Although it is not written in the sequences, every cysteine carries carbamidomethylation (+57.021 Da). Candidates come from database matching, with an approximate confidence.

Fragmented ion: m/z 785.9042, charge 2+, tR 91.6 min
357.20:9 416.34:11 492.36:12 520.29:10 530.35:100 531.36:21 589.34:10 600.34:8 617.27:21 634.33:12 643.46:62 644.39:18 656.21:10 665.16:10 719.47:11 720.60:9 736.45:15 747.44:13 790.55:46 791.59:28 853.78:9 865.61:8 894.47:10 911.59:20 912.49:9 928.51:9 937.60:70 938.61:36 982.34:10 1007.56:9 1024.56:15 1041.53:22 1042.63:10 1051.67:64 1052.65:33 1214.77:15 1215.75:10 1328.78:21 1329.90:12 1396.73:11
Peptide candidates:
- IENYNFFINQLR - very strong
Modifications: none
Chemical formula: C73H107N19O20
Theoretical neutral mass: 1569.7940 Da
Error: -0.1 ppm
Share of listed intensity explained: 82%
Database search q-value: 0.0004
Organism: Mesomycoplasma hyopneumoniae
Measured neutral mass: 1569.794 Da
Order not shown by the fragments: I1-E2, Q10-L11
Ions assigned:
357.20 9 b3+
416.34 11 y3+
492.36 12 a4+
520.29 10 b4+
530.35 100 y4+
531.36 21 y4+ isotope
589.34 10 ?
600.34 8 ?
617.27 21 b5-NH3+
634.33 12 b5+
643.46 62 y5+
644.39 18 y5+ isotope
656.21 10 ?
665.16 10 y10++
719.47 11 ?
720.60 9 ?
736.45 15 ?
747.44 13 ?
790.55 46 y6+
791.59 28 y6+ isotope
853.78 9 ?
865.61 8 ?
894.47 10 ?
911.59 20 ?
912.49 9 ?
928.51 9 b7+
937.60 70 y7+
938.61 36 y7+ isotope
982.34 10 ?
1007.56 9 ?
1024.56 15 b8-NH3+
1041.53 22 b8+
1042.63 10 b8+ isotope
1051.67 64 y8+
1052.65 33 y8+ isotope
1214.77 15 y9+
1215.75 10 y9+ isotope
1328.78 21 y10+
1329.90 12 y10+ isotope
1396.73 11 b11+

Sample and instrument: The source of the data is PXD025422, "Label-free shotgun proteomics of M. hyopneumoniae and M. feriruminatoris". Species listed for the study: Mesomycoplasma hyopneumoniae 232 and Mycoplasma feriruminatoris. Recorded for this sample: strain: 232; material: cells; medium: Hayflick medium without glucose with 0.5% sodium pyruvate; time: 48 h growth. For digestion, trypsin was used. The instrument in this experiment was LTQ Orbitrap Velos; ions were fragmented by CID. Fragment masses are of low resolution, good to about 0.5 m/z.